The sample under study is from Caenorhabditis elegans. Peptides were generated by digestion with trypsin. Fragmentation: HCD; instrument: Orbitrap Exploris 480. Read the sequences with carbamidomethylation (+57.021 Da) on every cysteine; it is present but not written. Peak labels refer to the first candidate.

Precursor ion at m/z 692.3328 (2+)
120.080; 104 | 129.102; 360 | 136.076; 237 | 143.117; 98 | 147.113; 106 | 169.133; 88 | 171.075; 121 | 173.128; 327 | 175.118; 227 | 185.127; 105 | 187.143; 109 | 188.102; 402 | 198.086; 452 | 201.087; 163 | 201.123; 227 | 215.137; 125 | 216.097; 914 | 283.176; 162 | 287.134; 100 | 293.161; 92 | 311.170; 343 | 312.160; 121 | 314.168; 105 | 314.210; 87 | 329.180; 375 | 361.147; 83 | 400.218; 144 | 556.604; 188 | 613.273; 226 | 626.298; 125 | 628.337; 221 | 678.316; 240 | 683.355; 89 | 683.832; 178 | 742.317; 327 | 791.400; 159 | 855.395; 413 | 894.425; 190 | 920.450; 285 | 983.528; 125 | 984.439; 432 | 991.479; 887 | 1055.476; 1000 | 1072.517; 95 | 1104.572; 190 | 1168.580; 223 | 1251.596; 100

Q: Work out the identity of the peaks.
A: y1 +R = 175.118 | y4 +YQM[Oxidation] = 613.273 | y5 +E = 742.317 | y6 +L = 855.395 | y7 +E = 984.439 | y8 +A = 1055.476 | b2 +NT = 216.097 | b3 +I = 329.180 | b4 +A = 400.218 | y5-CH4SO = 678.316 | y6-CH4SO = 791.400 | y8-CH4SO = 991.479 | y10-H2O = 1251.596 | y10-H2O^2 = 626.298 | b2-H2O = 198.086 | b3-H2O = 311.170 | a2 = 188.102 | internal IA = 185.127 | internal TI-CO = 187.143 | internal AE = 201.087 | internal TI = 215.137 | internal IAE = 314.168 | Imm-Y = 136.076

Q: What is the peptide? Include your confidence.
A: NTIAELEYQM[Oxidation]R
Confidence: confident

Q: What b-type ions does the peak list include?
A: b2, b3 and b4.

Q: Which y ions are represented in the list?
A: y1, y4, y5, y6, y7 and y8.